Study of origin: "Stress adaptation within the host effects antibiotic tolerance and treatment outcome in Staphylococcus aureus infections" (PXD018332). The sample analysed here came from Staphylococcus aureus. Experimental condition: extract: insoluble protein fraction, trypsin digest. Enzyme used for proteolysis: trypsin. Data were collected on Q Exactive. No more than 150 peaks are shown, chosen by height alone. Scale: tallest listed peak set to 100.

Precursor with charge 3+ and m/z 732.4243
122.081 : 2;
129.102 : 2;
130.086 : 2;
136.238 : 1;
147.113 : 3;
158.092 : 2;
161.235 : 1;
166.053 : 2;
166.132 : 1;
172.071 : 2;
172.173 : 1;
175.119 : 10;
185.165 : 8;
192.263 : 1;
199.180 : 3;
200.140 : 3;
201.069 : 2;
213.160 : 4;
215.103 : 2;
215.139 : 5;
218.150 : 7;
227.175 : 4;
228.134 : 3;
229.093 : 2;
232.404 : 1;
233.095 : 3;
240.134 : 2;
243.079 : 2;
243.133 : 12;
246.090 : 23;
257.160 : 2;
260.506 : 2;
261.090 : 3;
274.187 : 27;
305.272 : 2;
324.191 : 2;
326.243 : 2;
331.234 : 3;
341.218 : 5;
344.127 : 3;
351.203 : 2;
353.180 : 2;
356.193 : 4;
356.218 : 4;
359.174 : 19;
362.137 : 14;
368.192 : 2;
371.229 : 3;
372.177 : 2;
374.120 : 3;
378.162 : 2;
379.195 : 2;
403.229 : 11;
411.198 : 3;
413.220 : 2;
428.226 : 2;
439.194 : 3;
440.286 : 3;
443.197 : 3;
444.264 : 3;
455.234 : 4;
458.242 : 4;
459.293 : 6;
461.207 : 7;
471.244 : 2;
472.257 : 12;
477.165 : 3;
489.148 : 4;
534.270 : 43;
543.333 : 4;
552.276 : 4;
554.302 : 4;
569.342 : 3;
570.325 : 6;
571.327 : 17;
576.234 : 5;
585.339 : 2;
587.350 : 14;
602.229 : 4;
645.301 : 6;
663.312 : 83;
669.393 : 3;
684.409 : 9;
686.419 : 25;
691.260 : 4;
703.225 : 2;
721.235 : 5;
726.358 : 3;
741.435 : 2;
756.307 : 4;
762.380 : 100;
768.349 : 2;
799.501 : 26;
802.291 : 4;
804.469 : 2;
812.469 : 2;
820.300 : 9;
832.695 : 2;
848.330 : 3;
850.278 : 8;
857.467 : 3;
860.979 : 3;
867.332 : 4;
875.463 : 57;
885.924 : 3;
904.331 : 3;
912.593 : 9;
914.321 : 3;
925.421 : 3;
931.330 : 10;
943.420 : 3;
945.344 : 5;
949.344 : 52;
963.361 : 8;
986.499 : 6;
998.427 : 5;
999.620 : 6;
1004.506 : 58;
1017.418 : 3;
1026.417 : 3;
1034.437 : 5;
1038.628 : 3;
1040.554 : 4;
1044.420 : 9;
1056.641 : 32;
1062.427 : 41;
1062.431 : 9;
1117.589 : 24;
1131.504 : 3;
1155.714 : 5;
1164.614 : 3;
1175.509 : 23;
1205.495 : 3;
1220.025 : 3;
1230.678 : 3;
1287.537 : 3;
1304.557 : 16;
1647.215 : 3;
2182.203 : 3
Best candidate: MNILVIGANGGVGSLLVQQLAK
Probability correct: 0.99
PTMs: none | Calculated mass: 2194.2508 Da | Cleavages seen: 18 of 21 | Order not fixed by the main ion series: M1-N2, N9-G11
Annotated peaks: 129.102 is y1-H2O, 130.086 is y1-NH3, 147.113 is y1, 200.140 is y2-H2O, 218.150 is y2, 229.093 is internal-NGG, 246.090 is b2, 326.243 is internal-ILV, 331.234 is y3, 341.218 is internal-NIL, 356.193 is internal-VQQ, 359.174 is b3, 371.229 is internal-GSLL, 440.286 is internal-NILV, 444.264 is a4, 455.234 is b4-NH3, 459.293 is y4, 472.257 is b4, 543.333 is a5, 554.302 is b5-NH3, 570.325 is y5-NH3, 571.327 is b5, 587.350 is y5, 669.393 is y6-NH3, 684.409 is b6, 686.419 is y6, 741.435 is b7, 799.501 is y7, 812.469 is b8, 912.593 is y8, 999.620 is y9, 1038.628 is y10-H2O, 1040.554 is b11, 1056.641 is y10, 1155.714 is y11